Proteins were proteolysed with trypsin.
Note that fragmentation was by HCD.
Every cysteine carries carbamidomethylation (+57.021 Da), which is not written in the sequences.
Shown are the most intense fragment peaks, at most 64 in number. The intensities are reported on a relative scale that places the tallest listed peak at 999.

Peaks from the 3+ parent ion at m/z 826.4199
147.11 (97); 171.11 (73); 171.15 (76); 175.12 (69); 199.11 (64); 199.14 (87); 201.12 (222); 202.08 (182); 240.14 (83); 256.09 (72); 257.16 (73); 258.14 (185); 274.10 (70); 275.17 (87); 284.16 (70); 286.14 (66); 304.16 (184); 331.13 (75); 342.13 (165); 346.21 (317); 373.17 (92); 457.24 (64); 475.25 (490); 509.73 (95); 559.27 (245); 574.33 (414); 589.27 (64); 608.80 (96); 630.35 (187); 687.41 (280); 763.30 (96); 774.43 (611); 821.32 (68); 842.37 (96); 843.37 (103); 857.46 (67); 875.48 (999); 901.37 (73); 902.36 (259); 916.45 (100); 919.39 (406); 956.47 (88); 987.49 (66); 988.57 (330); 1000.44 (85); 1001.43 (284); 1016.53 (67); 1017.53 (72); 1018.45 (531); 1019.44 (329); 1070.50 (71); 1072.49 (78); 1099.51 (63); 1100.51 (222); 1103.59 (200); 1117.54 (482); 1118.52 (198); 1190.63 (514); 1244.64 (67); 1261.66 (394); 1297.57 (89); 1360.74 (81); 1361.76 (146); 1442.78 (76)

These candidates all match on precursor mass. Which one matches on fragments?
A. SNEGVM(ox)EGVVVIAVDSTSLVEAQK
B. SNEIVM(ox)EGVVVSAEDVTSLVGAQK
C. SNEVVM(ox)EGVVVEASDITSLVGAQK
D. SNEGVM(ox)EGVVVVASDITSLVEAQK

Chosen: D (SNEGVM(ox)EGVVVVASDITSLVEAQK). Compare the matched b and y ions: 15 for A, 6 for B, 5 for C and 19 for D.

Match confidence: 0.99
Annotated peaks: y1 147.11, internal VA 171.11, internal VV-CO 171.15, internal VV 199.14, internal SL 201.12, b2 202.08, internal ASD-H2O 256.09, y2-H2O 257.16, y2-NH3 258.14, internal ASD 274.10, y2 275.17, internal EGV 286.14, b3 331.13, y3 346.21, internal VASD 373.17, y4-H2O 457.24, y4 475.25, y5 574.33, y6 687.41, b7 763.30, y7 774.43, y8-H2O 857.46, y8 875.48, b9-H2O 901.37, b9-NH3 902.36, b9 919.39, y9 988.57, b10-H2O 1000.44, b10-NH3 1001.43, b10 1018.45, b11-H2O 1099.51, b11-NH3 1100.51, y10 1103.59, b11 1117.54, y11 1190.63, y12-NH3 1244.64, y12 1261.66, y13 1360.74, y14-NH3 1442.78